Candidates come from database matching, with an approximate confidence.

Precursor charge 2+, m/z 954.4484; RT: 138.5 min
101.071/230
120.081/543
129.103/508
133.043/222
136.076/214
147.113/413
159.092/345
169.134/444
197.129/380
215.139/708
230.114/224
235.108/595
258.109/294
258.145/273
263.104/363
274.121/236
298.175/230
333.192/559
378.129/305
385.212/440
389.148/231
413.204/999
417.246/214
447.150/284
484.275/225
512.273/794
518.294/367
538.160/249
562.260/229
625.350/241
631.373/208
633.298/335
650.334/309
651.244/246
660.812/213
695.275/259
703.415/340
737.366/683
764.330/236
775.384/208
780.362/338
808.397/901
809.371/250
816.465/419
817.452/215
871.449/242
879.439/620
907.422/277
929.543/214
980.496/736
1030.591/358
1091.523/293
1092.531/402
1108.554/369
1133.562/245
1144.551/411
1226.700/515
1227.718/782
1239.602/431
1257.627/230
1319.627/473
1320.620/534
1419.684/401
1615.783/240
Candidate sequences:
1) DFDC(+57.02)LIINHFANDWK: good, 90%
PTMs: carbamidomethylation on C4; Formula: C87H122N22O25S; Calculated monoisotopic mass: 1906.8672 Da; Explained intensity: 26%; Bonds covered: 10 of 14; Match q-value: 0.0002; Observed mass: 1906.882 Da; Order not fixed by the main ion series: D1-F2, I7-H9, N12-D13
Assigned peaks:
a2	235.108
y2	333.192
imm F	120.081
y1-H2O	129.103
y1	147.113
y9	1144.551
b2	263.104
imm W	159.092
y6	780.362
y5	633.298
b3	378.129
b4	538.160
b5	651.244
b6	764.330
int(DC(+57.02)L)	389.148
y10	1257.627
y4	562.260
imm C(cam)	133.043
Probably mixed in: EKLC(+57.02)YVALDFEQEMQTAASSSSLEK (3+, m/z 955.44): b2 258.145, y6 650.334, y7 737.366, y9 879.439, b9 1092.531, y11 1108.554, b10 1239.602

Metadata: The sample originates from Dreissena rostriformis bugensis. Recorded for this sample: material: digestive gland. Proteins were proteolysed with trypsin. Mass spectrometer used: Q Exactive HF-X.